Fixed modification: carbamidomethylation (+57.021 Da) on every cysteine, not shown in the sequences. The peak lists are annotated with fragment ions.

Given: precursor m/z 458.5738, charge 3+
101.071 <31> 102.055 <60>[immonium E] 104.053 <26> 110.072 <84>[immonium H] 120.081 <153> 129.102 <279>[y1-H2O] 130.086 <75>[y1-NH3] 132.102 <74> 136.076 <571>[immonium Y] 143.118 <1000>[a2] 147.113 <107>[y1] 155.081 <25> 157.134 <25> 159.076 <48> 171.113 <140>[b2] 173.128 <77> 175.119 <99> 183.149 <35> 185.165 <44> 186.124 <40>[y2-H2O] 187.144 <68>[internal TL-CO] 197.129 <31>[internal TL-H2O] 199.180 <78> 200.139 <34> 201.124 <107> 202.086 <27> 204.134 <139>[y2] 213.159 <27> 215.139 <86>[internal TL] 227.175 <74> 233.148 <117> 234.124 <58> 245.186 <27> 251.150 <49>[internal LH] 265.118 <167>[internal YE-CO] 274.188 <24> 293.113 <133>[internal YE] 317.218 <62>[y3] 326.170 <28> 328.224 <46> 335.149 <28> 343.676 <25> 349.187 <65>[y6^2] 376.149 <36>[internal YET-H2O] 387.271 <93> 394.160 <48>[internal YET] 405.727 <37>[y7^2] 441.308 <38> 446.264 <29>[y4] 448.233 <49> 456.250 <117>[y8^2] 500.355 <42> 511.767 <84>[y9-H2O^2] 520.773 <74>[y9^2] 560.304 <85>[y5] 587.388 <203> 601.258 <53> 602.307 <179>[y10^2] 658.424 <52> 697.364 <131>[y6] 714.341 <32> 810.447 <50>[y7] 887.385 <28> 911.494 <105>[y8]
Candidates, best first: {"GIYETLHNELGK": 0.70, "GIYETLHNEIGK": 0.30}
The I/L forms fit the peaks equally well.
Neutral mass: 1372.700 Da

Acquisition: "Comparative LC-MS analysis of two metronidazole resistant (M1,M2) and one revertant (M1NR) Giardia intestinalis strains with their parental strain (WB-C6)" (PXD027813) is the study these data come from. Organism of origin: Giardia lamblia ATCC 50803. Trophozoites grown to 80% confluence in TYI-S-33, PBS-washed pellets lysed in octyl glucopyranoside/6 M urea, reduced, alkylated, on-filter trypsin digest; label-free 150 min C18 reversed-phase gradient on Q Exactive Plus Orbitrap. Proteins were subjected to digestion with trypsin. Acquisition: HCD on Q Exactive Plus.